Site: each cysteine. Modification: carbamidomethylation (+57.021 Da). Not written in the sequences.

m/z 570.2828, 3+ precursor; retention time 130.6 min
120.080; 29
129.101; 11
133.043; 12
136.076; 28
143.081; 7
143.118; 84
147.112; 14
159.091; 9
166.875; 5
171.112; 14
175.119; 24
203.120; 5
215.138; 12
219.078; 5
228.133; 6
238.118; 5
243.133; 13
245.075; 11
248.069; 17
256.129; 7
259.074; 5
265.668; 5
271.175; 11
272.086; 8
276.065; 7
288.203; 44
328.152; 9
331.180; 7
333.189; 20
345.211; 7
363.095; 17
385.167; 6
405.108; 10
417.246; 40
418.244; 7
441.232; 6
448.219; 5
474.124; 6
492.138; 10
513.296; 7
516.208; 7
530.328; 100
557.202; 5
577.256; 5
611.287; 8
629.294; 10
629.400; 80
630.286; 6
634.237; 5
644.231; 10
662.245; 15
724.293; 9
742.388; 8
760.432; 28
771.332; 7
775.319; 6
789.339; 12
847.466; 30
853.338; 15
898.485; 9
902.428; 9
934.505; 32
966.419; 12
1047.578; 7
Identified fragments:
| m/z | ion |
|---|---|
| 175.119 | y1+ |
| 288.203 | y2+ |
| 417.246 | y3+ |
| 530.328 | y4+ |
| 265.668 | y4++ |
| 629.400 | y5+ |
| 760.432 | y6+ |
| 847.466 | y7+ |
| 934.505 | y8+ |
| 1047.578 | y9+ |
| 171.112 | b2+ |
| 662.245 | b6+ |
| 775.319 | b7+ |
| 271.175 | y2-NH3+ |
| 513.296 | y4-NH3+ |
| 644.231 | b6-H2O+ |
| 143.118 | a2+ |
| 215.138 | internal EL-CO |
| 219.078 | internal SM |
| 243.133 | internal EL |
| 245.075 | internal DE |
| 248.069 | internal SC |
| 276.065 | internal CD |
| 363.095 | internal SCD |
| 405.108 | internal CDE |
| 492.138 | internal SCDE |
| 133.043 | imm. C(cam) |
Interpretation: GISCDELSSMVLELR
Posterior probability: 99%
Other possibilities: nothing close
Mods: only the fixed ones
Molecular formula: C70H121N19O26S2
Calculated mass: 1707.8172 Da
Mass error: +5.5 ppm
Explained intensity: 66%
Source protein: Thrombospondin-1 (THBS1, P07996)
Protein positions: 271-285
Taxon: Homo sapiens
Precursor neutral mass: 1707.827 Da
Cleavage: one end was not made by the enzyme
Residues the ladder does not order: G1-I2, S3-E6

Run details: This one is from Homo sapiens. Sample conditions: material: L-PRF conditioned medium; extract: conditioned medium, 3 kDa ultrafiltration. The sample was digested using trypsin. Peptides were fragmented with HCD and the spectra were recorded on LTQ Orbitrap Elite.